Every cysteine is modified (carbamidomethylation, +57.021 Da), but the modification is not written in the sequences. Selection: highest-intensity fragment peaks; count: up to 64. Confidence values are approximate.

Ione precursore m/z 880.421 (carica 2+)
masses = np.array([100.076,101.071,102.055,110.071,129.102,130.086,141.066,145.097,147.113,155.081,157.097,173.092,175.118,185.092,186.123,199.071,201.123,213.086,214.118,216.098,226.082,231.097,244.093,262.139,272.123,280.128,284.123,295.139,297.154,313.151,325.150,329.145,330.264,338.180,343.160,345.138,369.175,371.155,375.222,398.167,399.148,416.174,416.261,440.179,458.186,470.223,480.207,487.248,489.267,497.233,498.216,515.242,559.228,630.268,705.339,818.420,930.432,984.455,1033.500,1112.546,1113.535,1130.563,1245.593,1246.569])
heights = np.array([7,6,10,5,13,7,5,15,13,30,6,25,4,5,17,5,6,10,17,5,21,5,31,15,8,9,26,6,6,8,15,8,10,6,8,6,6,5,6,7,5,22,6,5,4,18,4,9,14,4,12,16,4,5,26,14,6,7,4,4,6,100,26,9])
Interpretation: ATENVDPSQLSENLDK, very strong, 99%
Modified residues: none
Chemical formula: C72H118N20O31
Bond coverage: 11 of 15
Measured neutral mass: 1758.827 Da
Residues the ladder does not order: A1-T2, E3-N4, S8-Q9, S11-E12
Assigned peaks: 147.11 -> y1, 262.14 -> y2, 375.22 -> y3, 489.27 -> y4, 705.34 -> y6, 818.42 -> y7, 1033.50 -> y9, 1130.56 -> y10, 1245.59 -> y11, 173.09 -> b2, 416.17 -> b4, 515.24 -> b5, 630.27 -> b6, 129.10 -> y1-H2O, 130.09 -> y1-NH3, 1112.55 -> y10-H2O, 1113.54 -> y10-NH3, 155.08 -> b2-H2O, 284.12 -> b3-H2O, 398.17 -> b4-H2O, 399.15 -> b4-NH3, 497.23 -> b5-H2O, 498.22 -> b5-NH3, 145.10 -> a2, 487.25 -> a5, 157.10 -> int(PS-CO), 185.09 -> int(PS), 186.12 -> int(NV-CO), 201.12 -> int(LS), 213.09 -> int(DP), 214.12 -> int(NV), 216.10 -> int(SQ), 226.08 -> int(EN-H2O), 231.10 -> int(TE), 244.09 -> int(EN), 295.14 -> int(PSQ-H2O), 313.15 -> int(PSQ), 325.15 -> int(ENV-H2O), 329.15 -> int(NVD), 343.16 -> int(ENV), 345.14 -> int(TEN), 458.19 -> int(ENVD), 101.07 -> immonium Q, 102.06 -> immonium E

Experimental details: Protein cleavage by trypsin. The mass spectrometer was Q Exactive. The software merged each recognised isotope cluster into one peak at charge 1.